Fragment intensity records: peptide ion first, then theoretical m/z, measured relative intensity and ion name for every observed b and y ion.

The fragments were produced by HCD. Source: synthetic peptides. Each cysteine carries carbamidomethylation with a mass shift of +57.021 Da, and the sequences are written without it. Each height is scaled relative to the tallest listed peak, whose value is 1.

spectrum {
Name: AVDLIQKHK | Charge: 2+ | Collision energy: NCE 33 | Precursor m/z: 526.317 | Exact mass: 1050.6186
mz int assignment
147.113 0.56 y1
171.113 0.42 b2
284.172 0.41 y2
286.140 0.68 b3
383.750 0.10 y6++
399.224 0.20 b4
412.267 0.22 y3
441.264 0.32 y7++
512.308 0.06 b5
540.325 0.31 y4
653.409 0.46 y5
766.493 0.24 y6
881.520 1.00 y7
}

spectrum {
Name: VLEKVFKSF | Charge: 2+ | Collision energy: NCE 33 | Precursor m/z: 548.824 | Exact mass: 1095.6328
mz int assignment
166.086 1.00 y1
213.160 0.76 b2
253.118 0.75 y2
342.202 0.18 b3
378.226 0.15 y6++
381.213 0.34 y3
442.747 0.15 y7++
466.284 0.25 b8++
470.297 0.34 b4
499.289 0.61 y8++
528.282 0.45 y4
569.366 0.46 b5
627.350 0.30 y5
716.434 0.18 b6
755.445 0.55 y6
844.529 0.10 b7
884.488 0.89 y7
997.572 0.23 y8
}

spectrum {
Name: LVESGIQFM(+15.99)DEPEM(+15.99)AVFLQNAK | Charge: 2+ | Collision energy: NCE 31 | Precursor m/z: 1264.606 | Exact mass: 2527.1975
mz int assignment
147.113 0.11 y1
213.160 0.19 b2
218.150 0.10 y2
332.193 0.43 y3
342.202 0.12 b3
460.251 0.40 y4
486.256 0.33 b5
573.336 0.55 y5
599.340 0.18 b6
632.324 0.08 y11++
720.404 1.00 y6
727.398 0.15 b7
819.472 0.19 y7
874.467 0.13 b8
890.509 0.16 y8
901.410 0.06 y15++
1021.502 0.06 b9
1037.545 0.09 y9
1263.640 0.75 y11
1265.572 0.07 b11
1392.683 0.10 y12
1507.710 0.22 y13
1654.745 0.16 y14
1801.813 0.11 y15
1929.872 0.06 y16
}

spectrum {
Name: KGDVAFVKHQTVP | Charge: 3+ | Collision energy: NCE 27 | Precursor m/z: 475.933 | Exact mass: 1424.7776
mz int assignment
116.071 1.00 y1
215.139 0.06 y2
301.151 0.04 b3
400.219 0.05 b4
423.248 0.02 b8++
471.256 0.09 b5
491.777 0.03 b9++
555.806 0.07 b10++
606.330 0.35 b11++
618.325 0.09 b6
649.349 0.01 y12++
655.864 0.70 b12++
717.393 0.06 b7
845.488 0.01 b8
}